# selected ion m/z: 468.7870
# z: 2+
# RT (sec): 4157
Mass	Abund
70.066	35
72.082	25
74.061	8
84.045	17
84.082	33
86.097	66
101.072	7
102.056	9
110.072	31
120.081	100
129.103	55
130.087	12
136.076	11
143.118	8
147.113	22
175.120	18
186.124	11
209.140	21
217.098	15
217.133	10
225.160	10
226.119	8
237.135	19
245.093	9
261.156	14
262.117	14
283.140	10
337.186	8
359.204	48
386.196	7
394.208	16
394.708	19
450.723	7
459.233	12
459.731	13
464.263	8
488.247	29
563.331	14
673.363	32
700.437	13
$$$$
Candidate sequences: {"HVLNVLNK": "99%"}
Calculated monoisotopic mass: 935.5553 Da
Error: +4.5 ppm
Share of listed intensity explained: 40%
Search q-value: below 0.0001
Precursor neutral mass: 935.559 Da
Peak identities: immonium L/I 86.097, y1-H2O 129.103, immonium K-NH3 84.082, immonium H 110.072, immonium V 72.082, y1 147.113, a2 209.140, b2 237.135, b5 563.331, y2 261.156, y6 700.437, y1-NH3 130.087, b4 464.263

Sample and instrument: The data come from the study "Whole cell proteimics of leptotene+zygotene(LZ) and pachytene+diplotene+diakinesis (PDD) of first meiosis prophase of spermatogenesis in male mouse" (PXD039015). The sample analysed here came from Mus musculus. The digestion used trypsin. Spectra were recorded on Q Exactive Plus using HCD fragmentation.